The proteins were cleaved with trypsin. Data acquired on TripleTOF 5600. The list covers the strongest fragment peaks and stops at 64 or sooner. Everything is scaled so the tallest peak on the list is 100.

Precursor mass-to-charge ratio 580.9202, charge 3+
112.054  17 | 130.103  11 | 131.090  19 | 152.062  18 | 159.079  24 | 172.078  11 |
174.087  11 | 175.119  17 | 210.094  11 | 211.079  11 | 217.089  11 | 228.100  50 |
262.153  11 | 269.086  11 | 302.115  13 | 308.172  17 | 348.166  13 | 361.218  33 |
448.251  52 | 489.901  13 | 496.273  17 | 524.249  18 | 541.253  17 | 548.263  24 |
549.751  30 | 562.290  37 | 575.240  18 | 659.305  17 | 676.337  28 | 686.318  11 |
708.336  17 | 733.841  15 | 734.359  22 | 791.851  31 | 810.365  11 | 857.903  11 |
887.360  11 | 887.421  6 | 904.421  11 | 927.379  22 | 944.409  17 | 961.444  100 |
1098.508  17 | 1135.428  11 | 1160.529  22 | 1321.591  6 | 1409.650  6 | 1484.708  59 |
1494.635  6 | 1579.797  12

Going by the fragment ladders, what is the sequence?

The precursor is at m/z 580.9202, its charge is 3+, and its neutral mass is 1739.739 Da.

y ladder, starting at 19.018 for water plus a proton, read from the C-terminus:
y1 175.119: +156.101 = R
y2 262.153: +87.034 = S
y3 361.218: +99.065 = V
y4 448.251: +87.033 = S
y5 562.290: +114.039 = N
y6 676.337: +114.047 = N
y8 904.421: +228.084 = a gap that could be M + P, or N + N
y9 961.444: +57.023 = G
y10 1098.508: +137.064 = H
From the last y ion to the whole peptide (MH+): 642.24 = an unassigned stretch

Putting the steps together: [gap 642.24]HG[gap 228.084]NNSVSR. This is not a full sequence.

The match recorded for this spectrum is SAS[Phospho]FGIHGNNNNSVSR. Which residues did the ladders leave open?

642.24 = SAS[Phospho]FGI (calculated 642.241)
228.084 = NN (calculated 228.086)
Its calculated mass is 1739.738 Da, and the precursor gives 1739.739.

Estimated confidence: 0.90
Also possible: S[Phospho]ASFGIHGNNNNSVSR, probability 0.05
Peak labels for the leading candidate:
| m/z | ion |
|---|---|
| 175.119 | y1 |
| 262.153 | y2 |
| 361.218 | y3 |
| 448.251 | y4 |
| 562.290 | y5 |
| 676.337 | y6 |
| 904.421 | y8 |
| 961.444 | y9 |
| 1098.508 | y10 |
| 549.751 | y10²⁺ |
| 708.336 | y13²⁺ |
| 791.851 | y14²⁺ |
| 159.079 | b2 |
| 659.305 | y6-NH3 |
| 944.409 | y9-NH3 |
| 1484.708 | y14-H3PO4 |
| 228.100 | b3-H3PO4 |
| 541.253 | b11-H3PO4²⁺ |
| 548.263 | p-H3PO4³⁺ |
| 575.240 | p-NH3³⁺ |
| 308.172 | int GIH |